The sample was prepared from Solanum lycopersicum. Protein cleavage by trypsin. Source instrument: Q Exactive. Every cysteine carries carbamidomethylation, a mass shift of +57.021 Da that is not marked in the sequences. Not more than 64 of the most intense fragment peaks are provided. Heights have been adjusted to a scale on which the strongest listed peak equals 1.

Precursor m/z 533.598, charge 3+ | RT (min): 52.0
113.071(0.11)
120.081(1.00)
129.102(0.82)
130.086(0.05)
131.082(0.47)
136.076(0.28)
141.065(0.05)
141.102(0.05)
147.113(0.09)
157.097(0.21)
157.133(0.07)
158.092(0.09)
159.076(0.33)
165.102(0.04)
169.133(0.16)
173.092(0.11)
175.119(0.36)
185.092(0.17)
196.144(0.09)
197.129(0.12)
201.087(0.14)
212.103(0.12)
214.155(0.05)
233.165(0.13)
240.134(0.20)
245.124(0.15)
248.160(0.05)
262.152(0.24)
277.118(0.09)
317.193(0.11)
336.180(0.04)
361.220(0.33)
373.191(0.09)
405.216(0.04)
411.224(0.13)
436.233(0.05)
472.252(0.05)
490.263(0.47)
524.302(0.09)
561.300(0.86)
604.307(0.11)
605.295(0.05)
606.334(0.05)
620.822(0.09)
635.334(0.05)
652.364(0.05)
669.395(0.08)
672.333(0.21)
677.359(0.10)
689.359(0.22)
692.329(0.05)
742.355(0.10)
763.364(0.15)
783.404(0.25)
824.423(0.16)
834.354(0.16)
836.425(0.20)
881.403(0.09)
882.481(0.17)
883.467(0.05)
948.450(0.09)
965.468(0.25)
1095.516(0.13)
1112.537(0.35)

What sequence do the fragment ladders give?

Neutral precursor mass: 1597.772 Da, from m/z 533.598 at charge 3+.

y ladder as read from the C-terminus, with water plus a proton (19.018) as the base:
y1 175.119: +156.101 = R
y2 262.152: +87.033 = S
y3 361.220: +99.068 = V
y4 490.263: +129.043 = E
y5 561.300: +71.037 = A
y6 689.359: +128.059 = Q
y7 836.425: +147.066 = F
y8 965.468: +129.043 = E
y9 1112.537: +147.069 = F
Remaining mass between the last y ion and MH+: 486.24 = a gap that this step does not resolve

b fragments, read from the N-terminus, starting with one proton (1.007):
b2 159.076: +158.069 = maybe A + S, or G + T; order not shown
b? 763.364: +604.288 = a gap that this step does not resolve

Across the two ladders, b 159.076 to the complement of y 1112.537: 328.17 = a gap that this step does not resolve

Sequence with mass gaps: [158.069 Da][328.17 Da]FEFQAEVSR.

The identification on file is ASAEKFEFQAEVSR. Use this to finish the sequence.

The gap of 158.069 is AS, calculated 158.069.
The gap of 328.17 is AEK, calculated 328.175.
The peptide's calculated mass is 1597.774 Da.

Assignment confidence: very high
Peak identities: immonium F (120.081), a2+ (131.082), b2-H2O+ (141.065), y1-NH3+ (158.092), b2+ (159.076), int(AE-CO) (173.092), y1+ (175.119), int(AE) (201.087), b3-H2O+ (212.103), y2-NH3+ (245.124), y2+ (262.152), int(FE) (277.118), y6-H2O++ (336.180), y3+ (361.220), int(EKF) (405.216), y4-H2O+ (472.252), y4+ (490.263), y5+ (561.300), y10++ (620.822), y6-NH3+ (672.333), y6+ (689.359), b7+ (763.364), y7+ (836.425), y8-NH3+ (948.450), y8+ (965.468), y9-NH3+ (1095.516), y9+ (1112.537)
Apparently also in the isolation window: SPVMQLYTK (2+, m/z 533.78): y1+ (147.113), b2+ (185.092), y2+ (248.160), y3+ (411.224), y5+ (652.364), y6+ (783.404), y7+ (882.481)